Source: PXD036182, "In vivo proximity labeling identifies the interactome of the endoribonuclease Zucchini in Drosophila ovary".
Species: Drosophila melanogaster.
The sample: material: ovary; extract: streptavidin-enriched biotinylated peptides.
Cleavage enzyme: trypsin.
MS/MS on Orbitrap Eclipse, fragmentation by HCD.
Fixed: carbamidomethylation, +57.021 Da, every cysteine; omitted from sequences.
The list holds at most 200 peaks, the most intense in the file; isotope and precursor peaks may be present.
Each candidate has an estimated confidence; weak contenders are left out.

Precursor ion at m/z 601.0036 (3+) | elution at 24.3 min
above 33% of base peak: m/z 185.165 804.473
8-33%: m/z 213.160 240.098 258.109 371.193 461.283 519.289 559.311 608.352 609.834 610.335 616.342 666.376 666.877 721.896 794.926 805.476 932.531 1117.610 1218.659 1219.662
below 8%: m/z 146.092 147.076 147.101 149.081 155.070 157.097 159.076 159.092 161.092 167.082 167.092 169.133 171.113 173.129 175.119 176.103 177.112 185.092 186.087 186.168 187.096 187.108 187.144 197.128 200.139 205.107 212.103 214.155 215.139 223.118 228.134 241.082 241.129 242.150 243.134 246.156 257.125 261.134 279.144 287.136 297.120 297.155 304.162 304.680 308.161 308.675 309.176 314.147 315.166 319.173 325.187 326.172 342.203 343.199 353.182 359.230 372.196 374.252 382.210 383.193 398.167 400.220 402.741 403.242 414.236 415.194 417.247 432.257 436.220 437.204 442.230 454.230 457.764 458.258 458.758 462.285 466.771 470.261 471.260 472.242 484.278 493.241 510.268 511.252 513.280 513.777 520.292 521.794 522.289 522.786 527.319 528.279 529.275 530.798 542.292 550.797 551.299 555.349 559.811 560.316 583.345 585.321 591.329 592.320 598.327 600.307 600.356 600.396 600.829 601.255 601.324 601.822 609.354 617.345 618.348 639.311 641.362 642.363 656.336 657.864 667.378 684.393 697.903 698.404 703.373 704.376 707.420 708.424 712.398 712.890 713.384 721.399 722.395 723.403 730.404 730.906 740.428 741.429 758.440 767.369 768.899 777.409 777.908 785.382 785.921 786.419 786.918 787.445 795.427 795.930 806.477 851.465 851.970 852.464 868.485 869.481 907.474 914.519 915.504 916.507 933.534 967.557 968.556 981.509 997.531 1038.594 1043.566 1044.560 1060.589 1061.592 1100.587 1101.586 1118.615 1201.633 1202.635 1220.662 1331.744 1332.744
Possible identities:
- VLEQLTGQQPVFSKAR, almost certain
Mods: none
Formula: C80H133N23O24
Precursor error: -0.2 ppm
Share of listed intensity explained: 73%
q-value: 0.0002
From protein: Large ribosomal subunit protein uL5 (RpL11, P46222)
Species: Drosophila melanogaster
Neutral mass: 1799.989 Da
Order taken from the database: none
Identified fragments:
| m/z | ion |
|---|---|
| 159.076 | int TG |
| 169.133 | int PV-CO |
| 175.119 | y1 |
| 185.165 | a2 |
| 186.087 | int GQ |
| 186.168 | a2 13C |
| 187.144 | int LT-CO |
| 197.128 | int PV |
| 200.139 | int KA |
| 213.160 | b2 |
| 214.155 | int QL-CO |
| 215.139 | int LT |
| 240.098 | int EQ-H2O |
| 242.150 | int QL |
| 243.134 | int LE |
| 246.156 | y2 |
| 257.125 | int QQ |
| 258.109 | int EQ |
| 287.136 | int TGQ |
| 304.680 | y5(2+) |
| 314.147 | int GQQ |
| 325.187 | int QPV |
| 342.203 | b3 |
| 343.199 | int QLT |
| 353.182 | int LEQ-H2O |
| 371.193 | int LEQ |
| 372.196 | int LEQ 13C |
| 374.252 | y3 |
| 400.220 | int QLTG |
| 402.741 | y7(2+) |
| 403.242 | y7(2+) 13C |
| 415.194 | int TGQQ |
| 457.764 | y8-H2O(2+) |
| 458.258 | y8-NH3(2+) |
| 458.758 | y8-NH3(2+) 13C |
| 461.283 | y4 |
| 462.285 | y4 13C |
| 466.771 | y8(2+) |
| 470.261 | b4 |
| 472.242 | int EQLT |
| 484.278 | int LEQL |
| 521.794 | y9-H2O(2+) |
| 522.289 | y9-NH3(2+) |
| 522.786 | y9-NH3(2+) 13C |
| 530.798 | y9(2+) |
| 550.797 | y10-NH3(2+) |
| 551.299 | y10-NH3(2+) 13C |
| 555.349 | a5 |
| 559.311 | y10(2+) |
| 559.811 | y10(2+) 13C |
| 560.316 | y10(2+) 13C2 |
| 583.345 | b5 |
| 591.329 | y5-NH3 |
| 608.352 | y5 |
| 609.354 | y5 13C |
| 609.834 | y11(2+) |
| 610.335 | y11(2+) 13C |
| 657.864 | y12-NH3(2+) |
| 666.376 | y12(2+) |
| 666.877 | y12(2+) 13C |
| 667.378 | y12(2+) 13C2 |
| 684.393 | b6 |
| 707.420 | y6 |
| 708.424 | y6 13C |
| 721.399 | y13-H2O(2+) |
| 721.896 | y13-NH3(2+) |
| 722.395 | y13-NH3(2+) 13C |
| 730.404 | y13(2+) |
| 730.906 | y13(2+) 13C |
| 785.921 | y14-H2O(2+) |
| 786.419 | y14-H2O(2+) 13C |
| 786.918 | y14-H2O(2+) 13C2 |
| 787.445 | y7-NH3 |
| 794.926 | y14(2+) |
| 795.427 | y14(2+) 13C |
| 795.930 | y14(2+) 13C2 |
| 804.473 | y7 |
| 805.476 | y7 13C |
| 806.477 | y7 13C2 |
| 851.465 | y15(2+) |
| 851.970 | y15(2+) 13C |
| 852.464 | y15(2+) 13C2 |
| 914.519 | y8-H2O |
| 915.504 | y8-NH3 |
| 916.507 | y8-NH3 13C |
| 932.531 | y8 |
| 933.534 | y8 13C |
| 997.531 | b9 |
| 1043.566 | y9-NH3 |
| 1044.560 | y9-NH3 13C |
| 1060.589 | y9 |
| 1061.592 | y9 13C |
| 1100.587 | y10-NH3 |
| 1101.586 | y10-NH3 13C |
| 1117.610 | y10 |
| 1118.615 | y10 13C |
| 1201.633 | y11-NH3 |
| 1202.635 | y11-NH3 13C |
| 1218.659 | y11 |
| 1219.662 | y11 13C |
| 1220.662 | y11 13C2 |
| 1331.744 | y12 |
| 1332.744 | y12 13C |
Probable second peptide in the scan: VAKDVQVQVAKIDVTTSPSLSGR (4+), giving b2 171.113, y3 319.173, b4 414.236, y4 432.257, y5 519.289, y6 616.342, b6 641.362, y7 703.373, b7 740.428, b8 868.485, b9 967.557, b10 1038.594